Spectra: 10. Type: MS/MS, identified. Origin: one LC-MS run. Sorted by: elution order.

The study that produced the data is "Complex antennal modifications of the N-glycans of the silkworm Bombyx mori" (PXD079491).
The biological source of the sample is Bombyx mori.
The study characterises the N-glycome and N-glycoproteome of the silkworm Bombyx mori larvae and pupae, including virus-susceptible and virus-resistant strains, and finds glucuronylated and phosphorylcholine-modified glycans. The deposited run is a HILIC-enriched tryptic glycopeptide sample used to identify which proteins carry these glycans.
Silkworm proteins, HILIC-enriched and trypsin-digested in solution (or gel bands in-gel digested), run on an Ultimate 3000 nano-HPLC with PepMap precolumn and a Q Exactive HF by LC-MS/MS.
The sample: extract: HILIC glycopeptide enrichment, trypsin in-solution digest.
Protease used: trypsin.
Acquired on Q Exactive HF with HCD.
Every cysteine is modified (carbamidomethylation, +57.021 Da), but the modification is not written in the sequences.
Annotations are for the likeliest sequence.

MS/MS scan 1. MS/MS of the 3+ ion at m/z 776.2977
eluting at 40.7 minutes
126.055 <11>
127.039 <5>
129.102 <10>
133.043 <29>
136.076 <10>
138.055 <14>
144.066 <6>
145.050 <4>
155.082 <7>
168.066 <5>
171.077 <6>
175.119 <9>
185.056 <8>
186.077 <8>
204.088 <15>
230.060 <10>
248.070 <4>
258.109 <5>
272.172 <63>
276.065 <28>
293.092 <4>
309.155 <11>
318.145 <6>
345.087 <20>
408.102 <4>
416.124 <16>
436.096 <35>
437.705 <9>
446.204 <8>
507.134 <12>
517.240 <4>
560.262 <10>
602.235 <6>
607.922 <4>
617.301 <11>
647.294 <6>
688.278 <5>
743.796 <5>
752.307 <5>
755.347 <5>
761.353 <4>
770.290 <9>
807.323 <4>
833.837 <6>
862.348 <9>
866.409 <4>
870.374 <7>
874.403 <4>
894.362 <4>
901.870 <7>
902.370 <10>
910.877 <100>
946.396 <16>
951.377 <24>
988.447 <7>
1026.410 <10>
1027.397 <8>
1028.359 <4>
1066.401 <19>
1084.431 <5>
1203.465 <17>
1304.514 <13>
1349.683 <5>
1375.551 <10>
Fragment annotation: 175.12 y1 | 560.26 y4 | 647.29 y5 | 807.32 y6 | 894.36 y7 | 951.38 y8 | 1066.40 y9 | 1203.47 y10 | 602.24 y10 2+ | 1304.51 y11 | 1375.55 y12 | 688.28 y12 2+ | 752.31 y13 2+ | 833.84 y14 2+ | 862.35 y15 2+ | 910.88 y16 2+ | 946.40 y17 2+ | 1026.41 y18 2+ | 276.07 b2 | 436.10 b3 | 507.13 b4 | 743.80 y13-NH3 2+ | 901.87 y16-H2O 2+ | 902.37 y16-NH3 2+ | 133.04 a1 | 248.07 a2 | 408.10 a3 | 770.29 precursor-H2O 3+ | 155.08 internal PG | 318.15 internal PGY | 446.20 internal PGYQ | 517.24 internal PGYQA | 136.08 immonium Y
Candidate sequences:
  CDCAPGYQATHDGSCSPQCR (firm, 99%)
Molecular formula: C89H135N31O35S4
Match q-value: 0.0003
Organism: Bombyx mori
Measured neutral mass: 2325.871 Da
Residues whose order the peaks leave open: C1-D2, P17-C19

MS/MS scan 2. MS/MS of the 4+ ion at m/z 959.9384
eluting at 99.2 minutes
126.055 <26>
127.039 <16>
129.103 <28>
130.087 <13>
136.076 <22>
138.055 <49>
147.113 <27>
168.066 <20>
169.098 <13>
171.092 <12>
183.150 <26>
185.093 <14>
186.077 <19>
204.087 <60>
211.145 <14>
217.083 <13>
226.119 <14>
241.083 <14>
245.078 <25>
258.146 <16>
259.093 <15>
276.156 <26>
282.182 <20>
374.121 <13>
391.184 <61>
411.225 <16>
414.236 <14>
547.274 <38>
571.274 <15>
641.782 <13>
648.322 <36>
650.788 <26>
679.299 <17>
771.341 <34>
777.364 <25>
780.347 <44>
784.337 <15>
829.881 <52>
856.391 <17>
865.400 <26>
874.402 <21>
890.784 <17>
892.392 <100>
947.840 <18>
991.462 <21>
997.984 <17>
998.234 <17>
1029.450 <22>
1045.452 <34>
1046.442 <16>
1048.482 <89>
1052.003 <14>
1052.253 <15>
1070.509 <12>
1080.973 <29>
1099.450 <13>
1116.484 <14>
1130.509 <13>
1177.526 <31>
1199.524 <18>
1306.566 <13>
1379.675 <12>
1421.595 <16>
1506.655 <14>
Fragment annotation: 147.11 y1 | 276.16 y2 | 391.18 y3 | 547.27 y5 | 648.32 y6 | 777.36 y7 | 892.39 y8 | 991.46 y9 | 1048.48 y10 | 1177.53 y11 | 1306.57 y12 | 1421.60 y13 | 1045.45 y19 2+ | 1080.97 y20 2+ | 1130.51 y21 2+ | 169.10 b2 | 571.27 b6 | 1029.45 b11 | 1116.48 b12 | 129.10 y1-H2O | 130.09 y1-NH3 | 258.15 y2-H2O | 1099.45 b12-NH3 | 1199.52 b13-H2O | 183.15 internal PI-CO | 211.15 internal PI | 217.08 internal ED-CO | 241.08 internal EE-H2O | 245.08 internal ED | 259.09 internal EE | 282.18 internal API | 374.12 internal EED | 411.23 internal PIAE
Candidate sequences:
  APETTATGNDASTTGTTVAPIAEEEDEEGVDETGVDEK (firm, 99%)
Molecular formula: C155H246N40O73
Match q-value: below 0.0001
Organism: Bombyx mori
Measured neutral mass: 3835.724 Da
Residues whose order the peaks leave open: A1-P2, E3-A6, T7-A11, T13-T17, P20-E25, G34-V35

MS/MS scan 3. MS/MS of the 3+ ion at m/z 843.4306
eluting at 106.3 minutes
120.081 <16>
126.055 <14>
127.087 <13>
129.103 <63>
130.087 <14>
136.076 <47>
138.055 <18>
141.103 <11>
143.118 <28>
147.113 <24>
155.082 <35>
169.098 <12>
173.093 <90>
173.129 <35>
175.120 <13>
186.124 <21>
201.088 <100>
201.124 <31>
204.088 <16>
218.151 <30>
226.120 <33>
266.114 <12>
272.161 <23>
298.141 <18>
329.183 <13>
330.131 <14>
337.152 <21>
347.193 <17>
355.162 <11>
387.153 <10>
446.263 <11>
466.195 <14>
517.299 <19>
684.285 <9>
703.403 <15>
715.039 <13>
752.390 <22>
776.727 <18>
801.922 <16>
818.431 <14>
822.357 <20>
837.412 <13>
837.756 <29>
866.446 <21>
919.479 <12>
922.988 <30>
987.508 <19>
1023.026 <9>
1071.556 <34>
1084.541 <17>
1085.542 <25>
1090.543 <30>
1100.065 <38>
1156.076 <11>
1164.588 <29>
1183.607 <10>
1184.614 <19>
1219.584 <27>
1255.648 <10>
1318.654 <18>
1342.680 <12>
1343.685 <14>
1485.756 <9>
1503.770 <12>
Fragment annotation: 147.11 y1 | 218.15 y2 | 347.19 y3 | 446.26 y4 | 517.30 y5 | 703.40 y7 | 818.43 y8 | 919.48 y9 | 1090.54 y11 | 1219.58 y12 | 1318.65 y13 | 1503.77 y15 | 752.39 y15 2+ | 801.92 y16 2+ | 866.45 y17 2+ | 922.99 y18 2+ | 987.51 y19 2+ | 1023.03 y20 2+ | 1071.56 y21 2+ | 1100.07 y22 2+ | 1164.59 y23 2+ | 776.73 y23 3+ | 201.09 b2 | 330.13 b3 | 387.15 b4 | 684.29 b7 | 129.10 y1-H2O | 130.09 y1-NH3 | 201.12 y2-NH3 | 329.18 y3-H2O | 1485.76 y15-H2O | 1156.08 y23-NH3 2+ | 466.20 b5-H2O | 173.09 a2 | 837.41 precursor-H2O 3+ | 127.09 internal GP-CO | 141.10 internal PA-CO | 155.08 internal GP | 169.10 internal PA | 186.12 internal GK | 226.12 internal GPA | 298.14 internal PAE | 355.16 internal EGPA
Candidate sequences:
  AEEGPAELEVGKVEGNTDSVAVEAK (firm, 99%)
Molecular formula: C106H174N28O43
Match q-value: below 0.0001
Organism: Bombyx mori
Measured neutral mass: 2527.270 Da
Residues whose order the peaks leave open: A1-E2, G11-K12, G15-N16, S19-V20

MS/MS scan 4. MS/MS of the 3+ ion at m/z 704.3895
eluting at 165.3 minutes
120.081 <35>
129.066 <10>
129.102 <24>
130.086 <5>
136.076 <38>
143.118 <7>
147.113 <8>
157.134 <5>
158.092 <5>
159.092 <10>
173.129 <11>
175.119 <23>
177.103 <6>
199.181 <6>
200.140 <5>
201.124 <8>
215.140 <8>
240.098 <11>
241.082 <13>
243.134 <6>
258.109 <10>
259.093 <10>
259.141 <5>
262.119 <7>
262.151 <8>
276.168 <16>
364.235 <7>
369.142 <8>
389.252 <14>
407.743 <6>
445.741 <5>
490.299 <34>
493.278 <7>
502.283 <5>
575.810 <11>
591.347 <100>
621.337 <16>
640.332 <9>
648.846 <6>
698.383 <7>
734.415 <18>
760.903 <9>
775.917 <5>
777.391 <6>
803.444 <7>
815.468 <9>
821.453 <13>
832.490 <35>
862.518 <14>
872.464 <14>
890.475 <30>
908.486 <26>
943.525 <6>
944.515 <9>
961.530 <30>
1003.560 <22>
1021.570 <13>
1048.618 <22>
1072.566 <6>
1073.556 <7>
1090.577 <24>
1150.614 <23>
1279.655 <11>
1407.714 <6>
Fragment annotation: 175.12 y1 | 276.17 y2 | 389.25 y3 | 490.30 y4 | 591.35 y5 | 832.49 y7 | 961.53 y8 | 1090.58 y9 | 364.24 b3 | 493.28 b4 | 621.34 b5 | 734.42 b6 | 821.45 b7 | 908.49 b8 | 1021.57 b9 | 1150.61 b10 | 575.81 b10 2+ | 1279.66 b11 | 640.33 b11 2+ | 1407.71 b12 | 760.90 b13 2+ | 158.09 y1-NH3 | 259.14 y2-NH3 | 815.47 y7-NH3 | 407.74 y7-H2O 2+ | 943.53 y8-H2O | 944.52 y8-NH3 | 1072.57 y9-H2O | 1073.56 y9-NH3 | 803.44 b7-H2O | 890.48 b8-H2O | 445.74 b8-H2O 2+ | 1003.56 b9-H2O | 502.28 b9-H2O 2+ | 199.18 a2 | 698.38 precursor-H2O 3+ | 173.13 internal LS-CO | 201.12 internal LS | 215.14 internal LT | 240.10 internal EQ-H2O | 241.08 internal EE-H2O | 243.13 internal IE | 258.11 internal EQ | 259.09 internal EE
Candidate sequences:
  ILHEQLSSIEEQLTTITR (firm, 99%)
Molecular formula: C91H155N25O32
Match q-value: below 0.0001
Organism: Bombyx mori
Measured neutral mass: 2110.147 Da
Residues whose order the peaks leave open: I1-H3

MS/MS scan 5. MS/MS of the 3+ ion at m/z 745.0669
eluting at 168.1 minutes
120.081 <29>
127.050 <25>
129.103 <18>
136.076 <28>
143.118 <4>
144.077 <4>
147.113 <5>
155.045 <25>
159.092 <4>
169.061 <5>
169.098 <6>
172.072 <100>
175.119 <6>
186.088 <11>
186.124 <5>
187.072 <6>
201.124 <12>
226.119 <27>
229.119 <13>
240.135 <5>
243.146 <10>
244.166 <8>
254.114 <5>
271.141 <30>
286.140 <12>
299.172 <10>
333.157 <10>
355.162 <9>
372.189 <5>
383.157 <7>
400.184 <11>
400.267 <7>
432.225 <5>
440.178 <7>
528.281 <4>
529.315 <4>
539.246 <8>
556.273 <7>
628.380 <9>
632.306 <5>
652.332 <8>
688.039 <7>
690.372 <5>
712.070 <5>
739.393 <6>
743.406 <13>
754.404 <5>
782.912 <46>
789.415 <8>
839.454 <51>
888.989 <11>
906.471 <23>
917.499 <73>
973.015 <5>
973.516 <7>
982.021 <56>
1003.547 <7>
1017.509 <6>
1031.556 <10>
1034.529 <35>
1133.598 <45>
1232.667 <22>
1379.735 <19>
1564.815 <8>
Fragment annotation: 147.11 y1 | 244.17 y2 | 400.27 y3 | 529.32 y4 | 628.38 y5 | 743.41 y6 | 906.47 y7 | 1034.53 y8 | 1133.60 y9 | 1232.67 y10 | 1379.74 y11 | 690.37 y11 2+ | 754.40 y12 2+ | 1564.82 y13 | 782.91 y13 2+ | 839.45 y14 2+ | 888.99 y15 2+ | 917.50 y16 2+ | 982.02 y17 2+ | 1031.56 y18 2+ | 688.04 y18 3+ | 172.07 b2 | 271.14 b3 | 400.18 b4 | 556.27 b6 | 129.10 y1-H2O | 1017.51 y8-NH3 | 973.02 y17-H2O 2+ | 973.52 y17-NH3 2+ | 155.05 b2-NH3 | 254.11 b3-NH3 | 383.16 b4-NH3 | 440.18 b5-NH3 | 539.25 b6-NH3 | 652.33 b7-NH3 | 144.08 a2 | 243.15 a3 | 372.19 a4 | 528.28 a6 | 169.06 internal EG-H2O | 186.09 internal GQ | 187.07 internal EG | 201.12 internal VE-CO | 229.12 internal VE | 286.14 internal VEG | 299.17 internal LGQ | 333.16 internal GQF | 432.23 internal GQFV | 120.08 immonium F | 136.08 immonium Y
Candidate sequences:
  GNVEGVLGQFVVQYDVERPK (firm, 99%)
Molecular formula: C100H157N27O31
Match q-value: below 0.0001
Measured neutral mass: 2232.179 Da
Residues whose order the peaks leave open: G1-N2

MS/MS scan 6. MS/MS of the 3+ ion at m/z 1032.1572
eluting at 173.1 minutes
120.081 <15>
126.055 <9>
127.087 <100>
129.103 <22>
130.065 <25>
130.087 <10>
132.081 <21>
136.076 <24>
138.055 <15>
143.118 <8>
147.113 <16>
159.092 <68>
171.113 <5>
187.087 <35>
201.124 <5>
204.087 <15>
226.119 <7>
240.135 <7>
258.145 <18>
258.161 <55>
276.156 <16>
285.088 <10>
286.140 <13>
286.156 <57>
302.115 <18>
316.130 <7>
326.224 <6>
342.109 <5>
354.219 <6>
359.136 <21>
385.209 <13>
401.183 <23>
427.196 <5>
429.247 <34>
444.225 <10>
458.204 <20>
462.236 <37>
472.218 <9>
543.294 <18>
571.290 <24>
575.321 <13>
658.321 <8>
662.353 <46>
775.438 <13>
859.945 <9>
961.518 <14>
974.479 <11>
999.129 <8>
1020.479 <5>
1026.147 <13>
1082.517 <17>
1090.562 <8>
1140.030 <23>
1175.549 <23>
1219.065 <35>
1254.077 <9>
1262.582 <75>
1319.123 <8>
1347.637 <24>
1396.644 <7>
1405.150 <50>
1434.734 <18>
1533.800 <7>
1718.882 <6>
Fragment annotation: 147.11 y1 | 276.16 y2 | 462.24 y3 | 575.32 y4 | 662.35 y5 | 775.44 y6 | 961.52 y7 | 1090.56 y8 | 1434.73 y11 | 1533.80 y12 | 1718.88 y14 | 859.95 y14 2+ | 974.48 y16 2+ | 1082.52 y18 2+ | 1140.03 y19 2+ | 1175.55 y20 2+ | 1219.07 y21 2+ | 1262.58 y22 2+ | 1319.12 y23 2+ | 1347.64 y24 2+ | 1405.15 y25 2+ | 999.13 y26 3+ | 286.16 b2 | 401.18 b3 | 458.20 b4 | 571.29 b5 | 658.32 b6 | 129.10 y1-H2O | 130.09 y1-NH3 | 258.15 y2-H2O | 444.23 y3-H2O | 1254.08 y22-NH3 2+ | 1396.64 y25-NH3 2+ | 258.16 a2 | 543.29 a5 | 1026.15 precursor-H2O 3+ | 143.12 internal GL-CO | 171.11 internal GL | 201.12 internal LS | 286.14 internal DGL | 302.12 internal WD | 316.13 internal EW | 359.14 internal WDG | 472.22 internal WDGL | 159.09 immonium W
Candidate sequences:
  VWDGLSSADTDNDGQVSKEEWISLWEK (firm, 99%)
Molecular formula: C136H200N34O49
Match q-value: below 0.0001
Organism: Bombyx mori
Measured neutral mass: 3093.450 Da
Residues whose order the peaks leave open: T10-D11, N12-D13, G14-Q15, S17-E19

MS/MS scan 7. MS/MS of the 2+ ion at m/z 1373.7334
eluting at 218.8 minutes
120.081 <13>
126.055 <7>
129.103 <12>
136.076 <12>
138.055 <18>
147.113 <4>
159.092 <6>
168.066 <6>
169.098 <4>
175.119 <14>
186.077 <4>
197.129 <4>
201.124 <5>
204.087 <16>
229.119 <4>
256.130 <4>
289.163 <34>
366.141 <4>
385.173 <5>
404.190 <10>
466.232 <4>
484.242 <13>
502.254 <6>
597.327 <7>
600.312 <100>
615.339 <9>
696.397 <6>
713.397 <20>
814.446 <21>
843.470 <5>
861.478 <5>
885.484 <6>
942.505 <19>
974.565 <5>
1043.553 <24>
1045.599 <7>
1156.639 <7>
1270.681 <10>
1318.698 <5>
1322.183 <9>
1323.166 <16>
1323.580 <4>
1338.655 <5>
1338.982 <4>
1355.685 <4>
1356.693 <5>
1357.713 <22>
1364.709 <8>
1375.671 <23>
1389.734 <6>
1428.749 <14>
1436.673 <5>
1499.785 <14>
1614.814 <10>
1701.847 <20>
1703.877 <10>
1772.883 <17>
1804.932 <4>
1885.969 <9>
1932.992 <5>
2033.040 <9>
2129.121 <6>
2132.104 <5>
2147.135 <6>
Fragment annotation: 175.12 y1 | 289.16 y3 | 404.19 y4 | 600.31 y6 | 713.40 y7 | 814.45 y8 | 885.48 y9 | 942.51 y10 | 1043.55 y11 | 1156.64 y12 | 1270.68 y13 | 1357.71 y14 | 1428.75 y15 | 1499.79 y16 | 1614.81 y17 | 1701.85 y18 | 1772.88 y19 | 1885.97 y20 | 2033.04 y21 | 2132.10 y22 | 229.12 b2 | 502.25 b5 | 615.34 b6 | 861.48 b8 | 974.57 b9 | 1045.60 b10 | 1318.70 b13 | 1389.73 b14 | 1804.93 b18 | 1932.99 b20 | 2147.14 b22 | 385.17 b4-H2O | 484.24 b5-H2O | 597.33 b6-H2O | 696.40 b7-H2O | 843.47 b8-H2O | 2129.12 b22-H2O | 201.12 a2 | 1364.71 precursor-H2O 2+ | 197.13 internal PV | 120.08 immonium F
Candidate sequences:
  EVSSVIVFLASDAASNITGATLPVDGGR (firm, 99%)
Molecular formula: C119H196N32O42
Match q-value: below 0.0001
Organism: Bombyx mori
Measured neutral mass: 2745.452 Da
Residues whose order the peaks leave open: E1-V2, S3-V5, P23-V24

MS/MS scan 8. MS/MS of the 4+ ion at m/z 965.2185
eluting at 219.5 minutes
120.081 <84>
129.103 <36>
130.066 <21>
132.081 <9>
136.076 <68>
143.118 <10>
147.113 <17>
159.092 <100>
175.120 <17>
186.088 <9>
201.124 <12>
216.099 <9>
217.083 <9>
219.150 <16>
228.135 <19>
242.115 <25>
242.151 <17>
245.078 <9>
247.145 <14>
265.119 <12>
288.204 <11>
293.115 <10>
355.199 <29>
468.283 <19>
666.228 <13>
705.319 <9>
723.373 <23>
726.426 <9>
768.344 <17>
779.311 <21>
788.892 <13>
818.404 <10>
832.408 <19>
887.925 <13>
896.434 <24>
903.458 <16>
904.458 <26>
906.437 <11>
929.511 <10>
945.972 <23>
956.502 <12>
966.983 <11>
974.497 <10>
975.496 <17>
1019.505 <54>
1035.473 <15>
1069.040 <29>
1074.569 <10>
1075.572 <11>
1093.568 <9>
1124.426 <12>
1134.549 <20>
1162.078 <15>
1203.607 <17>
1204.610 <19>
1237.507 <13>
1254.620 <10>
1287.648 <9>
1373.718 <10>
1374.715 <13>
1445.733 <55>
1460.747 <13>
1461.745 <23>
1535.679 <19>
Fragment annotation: 147.11 y1 | 906.44 y8 | 1035.47 y9 | 1134.55 y10 | 1445.73 y13 | 723.37 y13 2+ | 788.89 y14 2+ | 832.41 y15 2+ | 896.43 y16 2+ | 945.97 y17 2+ | 1019.51 y18 2+ | 1069.04 y19 2+ | 1162.08 y20 2+ | 1254.62 y22 2+ | 293.12 b2 | 666.23 b5 | 779.31 b6 | 1124.43 b9 | 1237.51 b10 | 1535.68 b13 | 129.10 y1-H2O | 887.93 y16-NH3 2+ | 265.12 a2 | 186.09 internal NA | 216.10 internal QS | 217.08 internal ED-CO | 219.15 internal VF-CO | 228.14 internal LN | 245.08 internal ED | 247.15 internal VF | 120.08 immonium F | 136.08 immonium Y | 159.09 immonium W
Candidate sequences:
  YEDEEITEDLLNAWVFVQSMPTIVEFSHETASK (firm, 99%)
Molecular formula: C173H257N39O59S
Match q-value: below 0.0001
Organism: Bombyx mori
Measured neutral mass: 3856.845 Da
Residues whose order the peaks leave open: Y1-E2, D3-E5, T7-D9, N12-A13, P21-I23, F26-S32

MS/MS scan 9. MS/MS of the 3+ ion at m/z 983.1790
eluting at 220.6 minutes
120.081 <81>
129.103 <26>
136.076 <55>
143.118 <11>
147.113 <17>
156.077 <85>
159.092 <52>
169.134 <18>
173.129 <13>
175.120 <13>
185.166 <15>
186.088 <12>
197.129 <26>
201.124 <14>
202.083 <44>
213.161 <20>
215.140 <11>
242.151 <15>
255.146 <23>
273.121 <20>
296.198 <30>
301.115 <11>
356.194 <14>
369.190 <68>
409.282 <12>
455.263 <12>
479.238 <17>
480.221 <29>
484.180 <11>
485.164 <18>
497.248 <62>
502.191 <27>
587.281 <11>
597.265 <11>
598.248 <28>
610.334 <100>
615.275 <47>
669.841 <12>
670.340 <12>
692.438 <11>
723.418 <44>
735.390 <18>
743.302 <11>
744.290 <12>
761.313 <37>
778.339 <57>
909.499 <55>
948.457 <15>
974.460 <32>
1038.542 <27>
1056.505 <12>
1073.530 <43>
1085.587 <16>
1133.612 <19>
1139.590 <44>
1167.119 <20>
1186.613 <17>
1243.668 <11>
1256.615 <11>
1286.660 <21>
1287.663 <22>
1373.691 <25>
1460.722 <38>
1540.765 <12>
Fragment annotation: 156.08 y1 | 255.15 y2 | 369.19 y3 | 497.25 y4 | 610.33 y5 | 723.42 y6 | 909.50 y7 | 1038.54 y8 | 1139.59 y9 | 1286.66 y10 | 1373.69 y11 | 1460.72 y12 | 1085.59 y19 2+ | 1167.12 y20 2+ | 202.08 b2 | 273.12 b3 | 502.19 b5 | 615.28 b6 | 778.34 b7 | 974.46 b9 | 1073.53 b10 | 1186.61 b11 | 1287.66 b12 | 479.24 y4-H2O | 480.22 y4-NH3 | 484.18 b5-H2O | 485.16 b5-NH3 | 597.27 b6-H2O | 598.25 b6-NH3 | 761.31 b7-NH3 | 1056.51 b10-NH3 | 587.28 a6 | 169.13 internal PV-CO | 173.13 internal SI-CO | 185.17 internal VL-CO | 186.09 internal NA | 197.13 internal PV | 201.12 internal SI | 213.16 internal VL | 215.14 internal LT | 242.15 internal LQ | 296.20 internal PVV | 301.12 internal AND | 356.19 internal LQN | 409.28 internal PVVL | 455.26 internal LQNV | 120.08 immonium F | 136.08 immonium Y | 159.09 immonium W
Candidate sequences:
  SNANDIYPVVLTSISSFTEWILQNVH (firm, 99%)
Molecular formula: C134H203N33O42
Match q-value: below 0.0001
Organism: Bombyx mori
Measured neutral mass: 2946.515 Da
Residues whose order the peaks leave open: S1-N2, N4-D5, P8-V9, S13-I14

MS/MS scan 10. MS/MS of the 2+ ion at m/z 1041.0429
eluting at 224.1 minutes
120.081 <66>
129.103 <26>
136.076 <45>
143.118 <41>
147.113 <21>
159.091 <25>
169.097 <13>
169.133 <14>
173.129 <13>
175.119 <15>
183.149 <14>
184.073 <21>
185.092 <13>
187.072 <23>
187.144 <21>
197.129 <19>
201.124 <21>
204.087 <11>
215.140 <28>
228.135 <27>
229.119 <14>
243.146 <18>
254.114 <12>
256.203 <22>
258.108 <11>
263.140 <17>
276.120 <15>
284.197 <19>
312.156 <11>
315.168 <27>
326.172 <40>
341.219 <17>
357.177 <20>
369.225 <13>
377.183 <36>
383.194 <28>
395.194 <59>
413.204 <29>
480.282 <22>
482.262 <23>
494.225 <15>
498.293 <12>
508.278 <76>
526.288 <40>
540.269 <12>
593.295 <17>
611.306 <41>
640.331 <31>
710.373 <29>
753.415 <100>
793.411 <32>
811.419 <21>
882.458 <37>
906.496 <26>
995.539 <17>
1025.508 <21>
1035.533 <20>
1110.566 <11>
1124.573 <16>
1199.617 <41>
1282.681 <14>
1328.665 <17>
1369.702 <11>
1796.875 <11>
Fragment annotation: 276.12 y3 | 1199.62 y12 | 1328.67 y13 | 326.17 b3 | 413.20 b4 | 526.29 b5 | 640.33 b6 | 753.42 b7 | 882.46 b8 | 187.07 y2-H2O | 258.11 y3-H2O | 395.19 b4-H2O | 508.28 b5-H2O | 197.13 a2 | 498.29 a5 | 315.17 internal SIN | 341.22 internal INI | 357.18 internal NIE | 383.19 internal EPGV | 482.26 internal PGVEV | 611.31 internal PGVEVE
Candidate sequences:
  (-17.03)-QITSINIEPGVEVEVTIADA (good, 90%)
Molecular formula: C91H149N21O34
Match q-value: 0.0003
Organism: Bombyx mori
Measured neutral mass: 2080.071 Da
Residues whose order the peaks leave open: Q1-T3, P9-I17, A18-A20